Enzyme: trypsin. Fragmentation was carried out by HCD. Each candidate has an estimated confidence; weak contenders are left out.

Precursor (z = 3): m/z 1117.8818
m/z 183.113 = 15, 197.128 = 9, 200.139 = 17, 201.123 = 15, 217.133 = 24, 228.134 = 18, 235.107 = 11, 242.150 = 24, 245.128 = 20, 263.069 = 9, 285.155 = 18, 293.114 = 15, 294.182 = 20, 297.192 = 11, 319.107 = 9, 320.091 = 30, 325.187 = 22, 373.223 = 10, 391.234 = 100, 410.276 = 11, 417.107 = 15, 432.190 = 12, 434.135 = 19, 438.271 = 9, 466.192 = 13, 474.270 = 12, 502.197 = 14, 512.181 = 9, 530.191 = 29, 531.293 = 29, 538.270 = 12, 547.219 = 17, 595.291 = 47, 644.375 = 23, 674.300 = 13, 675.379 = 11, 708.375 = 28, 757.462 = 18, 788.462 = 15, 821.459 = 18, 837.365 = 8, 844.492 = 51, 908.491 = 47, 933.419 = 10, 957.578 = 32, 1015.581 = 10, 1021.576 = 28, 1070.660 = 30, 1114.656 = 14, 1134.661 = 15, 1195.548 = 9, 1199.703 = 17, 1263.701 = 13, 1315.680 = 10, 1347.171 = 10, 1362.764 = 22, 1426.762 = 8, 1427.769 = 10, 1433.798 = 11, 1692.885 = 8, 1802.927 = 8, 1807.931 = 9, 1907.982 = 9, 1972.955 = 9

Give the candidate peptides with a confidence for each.
INGM(ox)DISFVTSAKTDEEAYELLSLLGM(ox)PFK
How sure: 0.99

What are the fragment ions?
200.14 → a(2)
228.13 → b(2)
285.16 → b(3)
294.18 → y(2)
319.11 → int. NGM(ox)
320.09 → int. GM(ox)D
373.22 → y(3)-H2O
391.23 → y(3)
432.19 → b(4)
434.14 → int. NGM(ox)D
474.27 → y(4)-CH4SO
530.19 → b(5)-NH3
531.29 → y(5)-CH4SO
538.27 → y(4)
547.22 → b(5)
595.29 → y(5)
644.38 → y(6)-CH4SO
708.38 → y(6)
757.46 → y(7)-CH4SO
821.46 → y(7)
844.49 → y(8)-CH4SO
908.49 → y(8)
957.58 → y(9)-CH4SO
1021.58 → y(9)
1070.66 → y(10)-CH4SO
1134.66 → y(10)
1199.70 → y(11)-CH4SO
1263.70 → y(11)
1362.76 → y(12)-CH4SO
1426.76 → y(12)
1427.77 → y(12) 13C
1433.80 → y(13)-CH4SO

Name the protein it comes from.
Large ribosomal subunit protein uL5 (rplE, Q8KAI4), residues 150 to 179.

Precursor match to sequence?
Calculation gives m/z 1117.8840, hence an error of -2.0 ppm.